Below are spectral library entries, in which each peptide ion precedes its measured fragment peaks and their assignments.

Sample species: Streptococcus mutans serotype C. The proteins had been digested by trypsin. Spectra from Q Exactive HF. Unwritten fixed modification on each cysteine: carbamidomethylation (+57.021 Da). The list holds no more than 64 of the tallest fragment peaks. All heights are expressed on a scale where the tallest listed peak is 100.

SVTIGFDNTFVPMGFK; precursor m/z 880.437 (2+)
121.0845 2
129.1023 10 y1-H2O+
136.0765 3
147.1131 9 y1+
159.0921 4
159.1123 22 a2+
169.1340 11 int(VP-CO)
177.1029 2
183.1137 2
187.1078 25 b2+
187.1441 28 int(TI-CO)
197.1287 7 int(VP)
200.1391 11
215.1388 9 int(TI)
216.7699 9
216.7955 2
218.1497 8
228.1340 3
243.1341 2
244.1280 2
263.1021 3 int(FD)
270.1437 31 b3-H2O+
272.1609 3 int(TIG)
286.1219 3 int(PMG)
288.1542 24 b3+
303.6501 4
318.0929 3
320.1244 8 int(GFD)
351.2033 12 y3+
355.2345 4
383.2293 4 b4-H2O+
405.1943 7
420.2060 2
433.1935 11
482.2398 3 y4+
535.2999 8
561.2878 4
579.2952 100 y5+
593.3329 2
648.3827 9
664.2709 3
678.3633 11 y6+
719.4203 8
739.2927 3
746.3262 4
764.3170 3
776.4388 4
802.4574 12
820.4703 16
825.4333 10 y7+
875.3726 3
926.4716 3 y8+
939.3704 3
1003.4592 4
1016.5933 13
1040.5176 4 y9+
1067.4528 4
1155.5369 13 y10+
1156.5543 7
1203.5746 6
1267.5756 4
1302.6150 3 y11+
1332.6154 3
1359.6311 22 y12+
Certainty: 0.99

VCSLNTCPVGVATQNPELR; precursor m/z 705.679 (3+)
169.1334 30
175.1186 22 y1+
197.1278 5
226.0819 20
227.1748 4
243.0812 7
243.1081 65
254.1495 14 int(PVG)
260.1065 6 b2+
276.1652 6
288.2022 16 y2+
303.6551 22
339.1659 8
356.1923 37
371.2230 4
424.2530 5 int(PVGVA)
469.2765 5
497.2720 5 y4-NH3+
514.2974 29 y4+
611.3154 5 y5-NH3+
628.3417 34 y5+
756.3987 21 y6+
757.3914 5
759.4092 39
778.3775 6
818.3181 13 b7-NH3+
857.4460 41 y7+
872.4913 48
910.4633 7
928.4805 56 y8+
943.5311 100
949.4841 8
950.4849 14
1027.5499 6 y9+
1056.6139 80
1066.5519 7 y10-H2O+
1084.5677 59 y10+
1169.7000 55
1262.6737 5 y12-H2O+
1280.6813 18
Certainty: 0.99